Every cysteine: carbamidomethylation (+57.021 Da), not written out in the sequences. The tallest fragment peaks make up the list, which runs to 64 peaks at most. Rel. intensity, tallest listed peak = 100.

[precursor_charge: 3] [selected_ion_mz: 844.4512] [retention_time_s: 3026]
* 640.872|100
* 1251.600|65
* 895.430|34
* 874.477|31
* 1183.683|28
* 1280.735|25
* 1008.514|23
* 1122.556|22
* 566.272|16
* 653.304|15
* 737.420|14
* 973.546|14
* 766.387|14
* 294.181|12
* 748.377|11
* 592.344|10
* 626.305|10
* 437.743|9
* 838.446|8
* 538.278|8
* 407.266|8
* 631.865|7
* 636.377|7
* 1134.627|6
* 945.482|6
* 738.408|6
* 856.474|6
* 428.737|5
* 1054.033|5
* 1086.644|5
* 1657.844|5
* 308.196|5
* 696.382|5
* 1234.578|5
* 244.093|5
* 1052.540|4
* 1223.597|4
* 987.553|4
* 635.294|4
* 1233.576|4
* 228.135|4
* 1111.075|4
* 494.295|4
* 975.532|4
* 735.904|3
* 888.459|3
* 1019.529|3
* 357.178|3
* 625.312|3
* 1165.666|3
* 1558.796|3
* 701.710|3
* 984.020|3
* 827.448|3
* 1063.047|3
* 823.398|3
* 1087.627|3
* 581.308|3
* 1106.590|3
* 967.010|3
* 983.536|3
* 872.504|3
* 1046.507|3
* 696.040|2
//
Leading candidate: [-17.0265]-QLGFHSIELNEPPLVHTAASLFK
Confidence in the match: secure
Other possibilities: none in contention
Mass error: +3.9 ppm
Taxon: Homo sapiens
Identified fragments:
ion	m/z
y2 +FK	294.181
y3 +L	407.266
y4 +S	494.295
y6 +AA	636.377
y7 +T	737.420
y8 +H	874.477
y8++	437.743
y9 +V	973.546
y11 +PL	1183.683
y11++	592.344
y12 +P	1280.735
y12++	640.872
y18++	983.536
b5	566.272
b6 +S	653.304
b7 +I	766.387
b8 +E	895.430
b9 +L	1008.514
b10 +N	1122.556
b11 +E	1251.600
b11++	626.305
b14 +PPL	1558.796
b15 +V	1657.844
b19++	1019.529
b20++ +S	1063.047
y8-H2O	856.474
y8-H2O++	428.737
y11-H2O	1165.666
y12-H2O++	631.865
y13-H2O++	696.382
b6-H2O	635.294
b7-H2O	748.377
b11-NH3	1234.578
b20-H2O++	1054.033
b21-NH3++	1111.075
a5	538.278
a6	625.312
precursor-H2O+++	838.446
LN internal	228.135
NE internal	244.093
PPL internal	308.196
ELN internal	357.178

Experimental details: The material is from Homo sapiens. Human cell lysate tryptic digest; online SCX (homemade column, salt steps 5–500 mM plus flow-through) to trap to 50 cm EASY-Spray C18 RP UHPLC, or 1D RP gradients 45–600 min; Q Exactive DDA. Fragmentation was carried out by HCD.